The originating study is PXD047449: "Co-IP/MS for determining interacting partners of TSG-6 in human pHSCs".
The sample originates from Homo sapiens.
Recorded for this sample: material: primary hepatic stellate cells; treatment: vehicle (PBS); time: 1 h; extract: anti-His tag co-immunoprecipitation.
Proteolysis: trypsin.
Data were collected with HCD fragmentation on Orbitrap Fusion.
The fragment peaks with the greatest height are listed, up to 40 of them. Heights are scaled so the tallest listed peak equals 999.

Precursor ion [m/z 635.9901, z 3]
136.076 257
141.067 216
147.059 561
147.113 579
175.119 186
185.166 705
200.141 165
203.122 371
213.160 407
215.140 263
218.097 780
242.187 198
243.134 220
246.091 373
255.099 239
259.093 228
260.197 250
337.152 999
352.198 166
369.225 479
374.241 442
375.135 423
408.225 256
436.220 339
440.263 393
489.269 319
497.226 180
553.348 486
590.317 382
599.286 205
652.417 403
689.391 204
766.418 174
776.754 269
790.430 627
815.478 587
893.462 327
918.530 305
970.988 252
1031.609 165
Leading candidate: C[Propionamide]AELEEELKTVTN[Deamidated]NLK
Probability: 0.90
Alternative assignments: C[Propionamide]AELEEELKTVTNN[Deamidated]LK - 0.05
PTMs: propionamide on C1 and deamidation on N13
Formula: C80H136N20O31S
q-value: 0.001
Measured neutral mass: 1904.948 Da
Marked peaks under the best match: [(147.059, "a(1)"), (147.113, "y(1)"), (218.097, "a(2)"), (242.187, "y(2)-H2O"), (246.091, "b(2)"), (260.197, "y(2)"), (374.241, "y(3)"), (375.135, "b(3)"), (489.269, "y(4)"), (590.317, "y(5)"), (689.391, "y(6)"), (766.418, "y(13)++"), (790.430, "y(7)"), (918.530, "y(8)"), (1031.609, "y(9)")]